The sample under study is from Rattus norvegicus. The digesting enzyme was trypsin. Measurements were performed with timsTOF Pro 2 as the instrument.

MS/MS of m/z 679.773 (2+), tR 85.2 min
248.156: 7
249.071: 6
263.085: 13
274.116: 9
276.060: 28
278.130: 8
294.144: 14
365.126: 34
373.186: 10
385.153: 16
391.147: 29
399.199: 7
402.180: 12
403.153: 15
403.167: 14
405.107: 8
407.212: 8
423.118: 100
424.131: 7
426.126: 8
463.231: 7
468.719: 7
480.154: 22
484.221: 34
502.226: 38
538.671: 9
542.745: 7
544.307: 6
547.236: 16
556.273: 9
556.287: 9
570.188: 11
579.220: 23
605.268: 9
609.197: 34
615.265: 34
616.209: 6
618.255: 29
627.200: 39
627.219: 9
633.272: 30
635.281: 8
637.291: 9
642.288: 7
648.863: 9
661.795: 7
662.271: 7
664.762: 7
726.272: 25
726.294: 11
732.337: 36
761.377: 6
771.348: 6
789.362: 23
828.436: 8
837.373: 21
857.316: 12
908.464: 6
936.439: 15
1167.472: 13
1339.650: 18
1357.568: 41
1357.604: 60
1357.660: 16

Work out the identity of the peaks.
423.118 (y3); 627.200 (y5); 502.226 (b4); 732.337 (b6); 615.265 (b5-H2O); 365.126 (internal-GFC(cam)); 609.197 (y5-H2O); 484.221 (b4-H2O); 633.272 (b5); 391.147 (internal-C(cam)VM); 726.272 (y6); 789.362 (b7); 480.154 (internal-GFC(cam)D); 385.153 (b3-H2O); 936.439 (b8); 403.167 (b3); 263.085 (y2); 857.316 (y7); 570.188 (y4); 405.107 (y3-H2O); 771.348 (b7-H2O)

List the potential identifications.
  EIC(cam)VMVGFC(cam)DE 0.99

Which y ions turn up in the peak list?
y2, y3, y4, y5, y6 and y7.

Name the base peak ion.
At m/z 423.118 the ion is y3, which denotes the last 3 residues (CDE), charge 1+.

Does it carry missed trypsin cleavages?
Missed sites: 0.

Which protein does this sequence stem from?
Prosaposin (Psap, P10960), residues 262 to 272.